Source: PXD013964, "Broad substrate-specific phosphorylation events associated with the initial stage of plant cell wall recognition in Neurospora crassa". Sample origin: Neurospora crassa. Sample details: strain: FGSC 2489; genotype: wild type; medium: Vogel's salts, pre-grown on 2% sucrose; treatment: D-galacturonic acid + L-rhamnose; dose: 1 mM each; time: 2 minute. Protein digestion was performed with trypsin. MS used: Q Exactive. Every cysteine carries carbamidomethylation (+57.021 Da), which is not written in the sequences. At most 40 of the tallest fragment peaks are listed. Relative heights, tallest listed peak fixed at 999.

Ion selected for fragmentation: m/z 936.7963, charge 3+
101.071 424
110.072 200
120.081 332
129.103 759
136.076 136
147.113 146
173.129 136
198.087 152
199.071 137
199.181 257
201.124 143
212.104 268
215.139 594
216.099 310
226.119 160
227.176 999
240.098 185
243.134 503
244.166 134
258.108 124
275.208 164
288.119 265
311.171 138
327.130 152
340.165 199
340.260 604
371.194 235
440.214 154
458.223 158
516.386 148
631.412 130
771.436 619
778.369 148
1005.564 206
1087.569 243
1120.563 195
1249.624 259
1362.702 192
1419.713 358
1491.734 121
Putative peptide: IEQSLSEAMSQLEIEDSSAEDLKKK (high)
Chemical formula: C117H198N30O47S; Monoisotopic mass: 2807.3746 Da; Error: -2.7 ppm; Share of listed intensity explained: 43%; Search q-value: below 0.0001; Organism: Neurospora crassa; Measured neutral mass: 2807.367 Da
Labelled peaks: Q immonium 101.071; y1-H2O 129.103; y1 147.113; a2 215.139; b2 243.134; y2 275.208; internal SEA 288.119; b3 371.194; b4-H2O 440.214; b4 458.223; y4 516.386; y5 631.412; y9 1005.564; y10 1120.563; y11 1249.624; y12 1362.702; y13 1491.734